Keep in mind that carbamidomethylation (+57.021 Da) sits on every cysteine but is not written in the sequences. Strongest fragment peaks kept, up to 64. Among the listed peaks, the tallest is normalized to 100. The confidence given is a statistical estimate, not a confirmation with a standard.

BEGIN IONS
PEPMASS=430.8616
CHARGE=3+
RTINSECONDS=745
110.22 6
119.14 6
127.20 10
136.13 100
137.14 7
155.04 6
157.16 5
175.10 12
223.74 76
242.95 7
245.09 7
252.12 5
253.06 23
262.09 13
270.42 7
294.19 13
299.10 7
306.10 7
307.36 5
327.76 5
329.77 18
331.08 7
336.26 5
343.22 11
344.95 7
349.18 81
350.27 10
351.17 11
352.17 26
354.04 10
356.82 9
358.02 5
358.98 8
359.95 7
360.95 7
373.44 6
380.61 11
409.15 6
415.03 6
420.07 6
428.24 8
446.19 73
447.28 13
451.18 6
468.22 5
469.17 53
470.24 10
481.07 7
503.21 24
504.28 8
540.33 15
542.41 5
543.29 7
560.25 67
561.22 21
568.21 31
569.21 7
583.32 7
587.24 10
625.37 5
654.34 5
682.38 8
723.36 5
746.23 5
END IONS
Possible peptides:
1) SEHDVYGGPSSR (prob. 0.99)
PTMs: none; Formula: C53H79N17O21; Monoisotopic mass: 1289.5636 Da; Precursor mass error: -0.5 ppm; Intensity explained: 65%; Bonds covered: 9 of 11; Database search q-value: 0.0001; Measured neutral mass: 1289.563 Da; Order not shown by the fragments: S1-E2, D4-V5
Peaks accounted for: y1 at 175.10, y2 at 262.09, y3 at 349.18, y4 at 446.19, y4²⁺ at 223.74, y5 at 503.21, y5²⁺ at 252.12, y6 at 560.25, y7 at 723.36, y10³⁺ at 358.98, b3 at 354.04, b5 at 568.21, y2-NH3 at 245.09, y4-H2O at 428.24, b4-H2O at 451.18, b4 or y9²⁺ at 469.17, imm(Y) at 136.13, y3 13C at 350.27, y4 13C at 447.28, y5 13C at 504.28, y6 13C at 561.22, b5 13C at 569.21

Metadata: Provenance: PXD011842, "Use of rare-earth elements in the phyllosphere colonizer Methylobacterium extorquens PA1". The sample derives from Methylorubrum extorquens PA1. Recorded for this sample: strain: PA1; material: bacterial cells; setting: in planta (Arabidopsis thaliana phyllosphere). The proteins underwent trypsin digestion. The peptide ions were fragmented by HCD; the mass spectrometer was Orbitrap Fusion. Fragment masses are of low resolution, good to about 0.5 m/z.